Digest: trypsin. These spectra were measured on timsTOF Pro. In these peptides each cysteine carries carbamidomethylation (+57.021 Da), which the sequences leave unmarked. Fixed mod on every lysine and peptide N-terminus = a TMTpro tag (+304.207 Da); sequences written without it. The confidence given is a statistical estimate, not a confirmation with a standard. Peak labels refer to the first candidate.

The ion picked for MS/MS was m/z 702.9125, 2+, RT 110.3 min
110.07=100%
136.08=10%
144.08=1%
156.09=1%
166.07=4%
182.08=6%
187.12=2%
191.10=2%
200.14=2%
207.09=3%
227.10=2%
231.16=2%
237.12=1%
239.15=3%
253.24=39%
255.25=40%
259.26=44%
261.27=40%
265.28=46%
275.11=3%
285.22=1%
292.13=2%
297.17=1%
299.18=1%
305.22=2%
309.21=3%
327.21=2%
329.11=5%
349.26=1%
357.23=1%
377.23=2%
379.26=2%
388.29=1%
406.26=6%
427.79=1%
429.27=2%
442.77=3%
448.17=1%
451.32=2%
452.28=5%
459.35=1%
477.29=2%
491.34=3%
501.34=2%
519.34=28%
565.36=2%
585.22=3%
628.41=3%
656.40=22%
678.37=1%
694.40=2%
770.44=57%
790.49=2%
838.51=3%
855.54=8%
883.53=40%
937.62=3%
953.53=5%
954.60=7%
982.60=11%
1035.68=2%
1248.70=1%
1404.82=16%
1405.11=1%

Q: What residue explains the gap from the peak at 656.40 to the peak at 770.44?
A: A residue mass of 114.04, that of asparagine (N), matches the observed gap of 114.04.

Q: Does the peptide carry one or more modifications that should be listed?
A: None.

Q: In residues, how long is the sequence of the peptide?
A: 9 residues in total.

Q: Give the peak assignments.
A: 110.07 imm. H; 136.08 imm. Y; 182.08 y1; 292.13 y2-H2O; 406.26 b1; 491.34 a2; 501.34 b2-H2O; 519.34 b2; 628.41 a3; 656.40 b3; 694.40 p-NH3^2; 770.44 b4; 855.54 a5; 883.53 b5; 982.60 b6; 1404.82 p

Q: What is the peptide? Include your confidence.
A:
1. TLHNLVIQY, probability 0.98

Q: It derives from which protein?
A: Kinesin light chain (Klc1, A0A9J7H2Q7), residues 251 to 259; the same sequence is also encoded elsewhere (other genes: 13).

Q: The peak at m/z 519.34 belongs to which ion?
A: m/z 519.34 is due to b2, that is, the first 2 residues (TL), charge 1+.